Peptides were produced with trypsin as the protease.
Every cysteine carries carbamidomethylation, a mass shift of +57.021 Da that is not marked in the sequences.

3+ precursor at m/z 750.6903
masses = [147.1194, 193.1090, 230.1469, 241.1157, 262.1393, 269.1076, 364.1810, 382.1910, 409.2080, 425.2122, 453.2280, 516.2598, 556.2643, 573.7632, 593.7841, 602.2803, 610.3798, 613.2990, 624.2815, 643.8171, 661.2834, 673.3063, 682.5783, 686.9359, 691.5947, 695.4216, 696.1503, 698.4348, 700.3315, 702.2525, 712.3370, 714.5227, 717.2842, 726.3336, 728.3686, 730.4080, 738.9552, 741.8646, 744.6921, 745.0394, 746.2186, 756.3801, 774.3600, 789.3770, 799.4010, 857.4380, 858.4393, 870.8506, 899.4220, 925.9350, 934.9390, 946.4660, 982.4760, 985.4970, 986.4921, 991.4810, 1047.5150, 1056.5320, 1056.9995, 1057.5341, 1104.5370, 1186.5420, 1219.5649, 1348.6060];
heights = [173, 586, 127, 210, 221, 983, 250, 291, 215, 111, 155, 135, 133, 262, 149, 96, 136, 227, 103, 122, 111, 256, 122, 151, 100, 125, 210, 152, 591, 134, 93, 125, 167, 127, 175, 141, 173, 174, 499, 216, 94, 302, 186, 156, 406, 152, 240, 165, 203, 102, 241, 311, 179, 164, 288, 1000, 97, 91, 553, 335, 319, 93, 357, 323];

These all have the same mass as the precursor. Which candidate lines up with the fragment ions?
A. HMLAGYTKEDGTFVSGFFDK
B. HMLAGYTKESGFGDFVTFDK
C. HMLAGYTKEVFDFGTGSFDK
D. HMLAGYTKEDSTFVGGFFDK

Candidate A, HMLAGYTKEDGTFVSGFFDK.

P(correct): 99%
Ion assignments: 262.14 = y2 | 409.21 = y3 | 613.30 = y5 | 700.33 = y6 | 799.40 = y7 | 946.47 = y8 | 1047.52 = y9 | 1104.54 = y10 | 1219.56 = y11 | 1348.61 = y12 | 789.38 = y14++ | 899.42 = y16++ | 934.94 = y17++ | 991.48 = y18++ | 1057.00 = y19++ | 269.11 = b2 | 382.19 = b3 | 453.23 = b4 | 673.31 = b6 | 774.36 = b7 | 573.76 = b10++ | 602.28 = b11++ | 726.33 = b13++ | 925.94 = y17-H2O++ | 982.48 = y18-H2O++ | 364.18 = b3-H2O | 744.69 = precursor-H2O+++